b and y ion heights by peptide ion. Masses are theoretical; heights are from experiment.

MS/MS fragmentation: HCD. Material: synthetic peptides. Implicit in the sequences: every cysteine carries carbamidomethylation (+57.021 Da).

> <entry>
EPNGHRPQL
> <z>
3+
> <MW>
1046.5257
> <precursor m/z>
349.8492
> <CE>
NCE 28
质荷比,相对强度,归属
132.102,543,y1
325.690,457,y5^2+
354.201,391,y6^2+
357.213,261,y3
394.694,1000,b7^2+
411.222,348,y7^2+
459.749,304,y8^2+
513.314,435,y4
650.373,174,y5
821.438,174,y7

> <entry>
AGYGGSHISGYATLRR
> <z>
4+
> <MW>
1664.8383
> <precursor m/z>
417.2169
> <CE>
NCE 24
质荷比,相对强度,归属
129.066,90,b2
175.119,30,y1
391.888,70,y10^3+
418.741,20,y7^2+
420.898,40,y11^3+
439.906,120,y12^3+
458.913,1000,y13^3+
462.257,180,y8^2+
513.267,580,y14^3+
518.799,170,y9^2+
532.274,600,y15^3+
587.328,90,y10^2+
630.844,40,y11^2+
659.355,80,y12^2+
687.865,400,y13^2+

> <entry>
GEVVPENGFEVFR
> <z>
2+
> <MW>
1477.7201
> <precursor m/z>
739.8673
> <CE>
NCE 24
质荷比,相对强度,归属
187.071,70,b2
286.140,650,b3
322.187,10,y2
385.208,210,b4
547.767,650,y9^2+
597.301,140,y10^2+
754.388,20,y6
868.431,30,y7
997.474,20,y8
1094.526,1000,y9
1193.595,40,y10